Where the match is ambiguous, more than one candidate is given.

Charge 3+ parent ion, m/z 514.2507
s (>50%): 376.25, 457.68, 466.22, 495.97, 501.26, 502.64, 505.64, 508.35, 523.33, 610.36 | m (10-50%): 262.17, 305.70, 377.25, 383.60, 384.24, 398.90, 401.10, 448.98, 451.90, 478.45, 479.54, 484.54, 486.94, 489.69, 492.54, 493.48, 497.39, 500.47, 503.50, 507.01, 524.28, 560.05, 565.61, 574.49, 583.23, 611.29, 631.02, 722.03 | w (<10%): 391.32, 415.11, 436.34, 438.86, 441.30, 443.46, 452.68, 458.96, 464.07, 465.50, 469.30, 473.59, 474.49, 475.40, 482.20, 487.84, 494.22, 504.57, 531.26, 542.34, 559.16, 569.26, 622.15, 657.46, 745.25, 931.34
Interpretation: QSHDYNWSFK[TMT6plex]
Confidence in the match: 0.95
Other possibilities: none
Mods: a TMT 6/10/11-plex tag on K10
Formula: C68[13C]4H98N17[15N]O20
Share of listed intensity explained: 36%
Bond coverage: 4 of 9
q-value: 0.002
Source protein: Serine palmitoyltransferase 2 (SPTLC2, O15270)
Residues: 152-161
Stretches of unproven order: Q1-N6
Marked peaks:
y1	376.25
y2	523.33
y2^2+	262.17
y3	610.36
y3^2+	305.70
y4^2+	398.90
b6	745.25
b7	931.34
b7^2+	466.22
b9^2+	583.23
precursor-18^3+	508.35
y1 iso1	377.25
y2 iso1	524.28
y3 iso1	611.29

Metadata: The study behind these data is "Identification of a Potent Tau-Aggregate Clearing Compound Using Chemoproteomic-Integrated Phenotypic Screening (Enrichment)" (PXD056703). Biological source: Homo sapiens. Digested with trypsin. Instrument and fragmentation method: Orbitrap Fusion Lumos, CID. Fragment masses are of low resolution, good to about 0.5 m/z.